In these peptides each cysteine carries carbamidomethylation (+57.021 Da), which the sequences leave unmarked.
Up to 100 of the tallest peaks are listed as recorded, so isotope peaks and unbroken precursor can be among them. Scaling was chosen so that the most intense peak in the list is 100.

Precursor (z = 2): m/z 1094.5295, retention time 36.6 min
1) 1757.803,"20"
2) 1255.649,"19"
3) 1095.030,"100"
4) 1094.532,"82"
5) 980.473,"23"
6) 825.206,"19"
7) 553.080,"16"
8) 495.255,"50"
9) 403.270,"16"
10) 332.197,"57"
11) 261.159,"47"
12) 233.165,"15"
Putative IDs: {"FLAVEDEEFKNAQTAGGYAK": "fairly high"}
Modified residues: none
Molecular formula: C98H146N24O33
Error: -1.8 ppm
Matched intensity: 89%
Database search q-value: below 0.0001
Source protein: NAD(P) transhydrogenase subunit alpha part 1 (CCNA_03414, A0A0H3CC88)
Neutral mass: 2187.044 Da
Order taken from the database: F1-L2, E5-E8, F9-K10, N11-A15, G16-K20
Annotation: 495.255 y_5, 980.473 y_10, 1255.649 y_12, 1757.803 y_16, 261.159 b_2, 332.197 b_3, 233.165 a_2, 1094.532 precursor++, 1095.030 precursor++ 13C

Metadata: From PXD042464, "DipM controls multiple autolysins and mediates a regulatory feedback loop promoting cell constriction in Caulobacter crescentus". In terms of species, the sample is from Caulobacter vibrioides. The sample: strain: NA1000 derivative; material: cells; extract: anti-FLAG co-immunoprecipitation after formaldehyde crosslinking. Peptides were generated by digestion with trypsin. Acquisition details: instrument Q Exactive Plus, fragmentation HCD.